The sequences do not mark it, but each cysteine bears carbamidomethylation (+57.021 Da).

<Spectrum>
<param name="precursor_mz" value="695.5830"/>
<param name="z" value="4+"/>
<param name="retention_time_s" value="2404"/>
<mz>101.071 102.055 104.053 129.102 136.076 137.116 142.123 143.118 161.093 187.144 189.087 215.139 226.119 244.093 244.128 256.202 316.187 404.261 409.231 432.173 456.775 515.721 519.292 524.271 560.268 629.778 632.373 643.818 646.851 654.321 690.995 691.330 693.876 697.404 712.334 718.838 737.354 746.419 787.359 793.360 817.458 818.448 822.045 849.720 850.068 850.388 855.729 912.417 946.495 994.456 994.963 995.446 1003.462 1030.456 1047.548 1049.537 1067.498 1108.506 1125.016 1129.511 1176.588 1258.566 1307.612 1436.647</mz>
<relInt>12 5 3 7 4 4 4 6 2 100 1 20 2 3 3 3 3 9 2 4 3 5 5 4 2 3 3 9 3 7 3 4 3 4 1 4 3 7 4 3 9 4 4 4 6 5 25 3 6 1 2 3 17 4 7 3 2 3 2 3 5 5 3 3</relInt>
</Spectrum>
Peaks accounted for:
y3 +TRK: 404.26
y4 +D: 519.29
y5 +L: 632.37
y6 +N: 746.42
y7 +A: 817.46
y7^2: 409.23
y8 +E: 946.50
y9 +T: 1047.55
y9^2: 524.27
y10 +E: 1176.59
y11 +M: 1307.61
y11^2: 654.32
y12 +E: 1436.65
y12^2: 718.84
y18^2: 1003.46
y19^2 +K: 1067.50
y20^2 +D: 1125.02
y22^3 +SQ: 822.05
y23^3 +T: 855.73
b2 +TI: 215.14
b3 +T: 316.19
y1-18: 129.10
y18-18^2: 994.46
y18-17^2: 994.96
b15-18^2: 793.36
a2: 187.14
p-17^4: 691.33
int. TS-28: 161.09
int. TS: 189.09
int. QD: 244.09
int. DK: 244.13
int. TSQD: 432.17
immonium Q: 101.07
immonium E: 102.06
immonium M: 104.05
First choice: TITSQDKPSGNDVEMETEANLDTRK [0.99]
PTMs: none
Precursor error: +1.8 ppm
Backbone bonds with an ion: 15 of 24
Protein: Telomeric repeat-binding factor 1 (TERF1, P54274)
Precursor neutral mass: 2778.303 Da

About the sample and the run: Derived from Homo sapiens. Recorded for this sample: extract: whole proteome; method: triplex SILAC (light/medium/heavy), basic reversed-phase fractionation, Q Exactive; silac mix: light DMSO, medium lenalidomide 1 uM, heavy lenalidomide 10 uM; fraction: 09. enzyme=trypsin. Fragmentation mode: HCD.